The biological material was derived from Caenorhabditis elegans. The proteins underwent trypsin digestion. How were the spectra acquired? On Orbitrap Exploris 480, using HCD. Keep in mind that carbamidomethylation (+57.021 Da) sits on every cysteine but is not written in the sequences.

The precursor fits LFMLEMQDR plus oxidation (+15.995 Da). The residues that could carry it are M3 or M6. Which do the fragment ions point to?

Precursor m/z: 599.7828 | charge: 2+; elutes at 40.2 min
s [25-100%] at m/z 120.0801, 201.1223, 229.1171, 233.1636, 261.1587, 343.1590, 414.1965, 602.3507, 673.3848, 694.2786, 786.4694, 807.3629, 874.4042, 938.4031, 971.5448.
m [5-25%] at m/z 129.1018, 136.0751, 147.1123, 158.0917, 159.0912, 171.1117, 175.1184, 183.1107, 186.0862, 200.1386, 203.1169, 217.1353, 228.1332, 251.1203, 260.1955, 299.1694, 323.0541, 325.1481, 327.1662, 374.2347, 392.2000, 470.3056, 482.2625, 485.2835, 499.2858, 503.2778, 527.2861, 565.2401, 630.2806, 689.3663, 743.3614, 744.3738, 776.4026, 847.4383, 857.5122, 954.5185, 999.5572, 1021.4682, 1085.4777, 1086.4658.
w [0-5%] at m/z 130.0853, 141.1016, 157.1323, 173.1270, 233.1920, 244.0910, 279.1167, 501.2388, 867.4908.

The modification must be on M6, not on M3, to fit y4 at 565.2401, y5 at 694.2786 and y6 at 807.3629. The site is M6, that is, LFMLEM(+15.99)QDR.

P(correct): 99%
Marked peaks: {"175.1184": "y1", "565.2401": "y4", "694.2786": "y5", "807.3629": "y6", "938.4031": "y7", "1085.4777": "y8", "261.1587": "b2", "392.2000": "b3", "158.0917": "y1-NH3", "501.2388": "y4-CH4SO", "630.2806": "y5-CH4SO", "743.3614": "y6-CH4SO", "874.4042": "y7-CH4SO", "1021.4682": "y8-CH4SO", "233.1636": "a2", "120.0801": "immonium F"}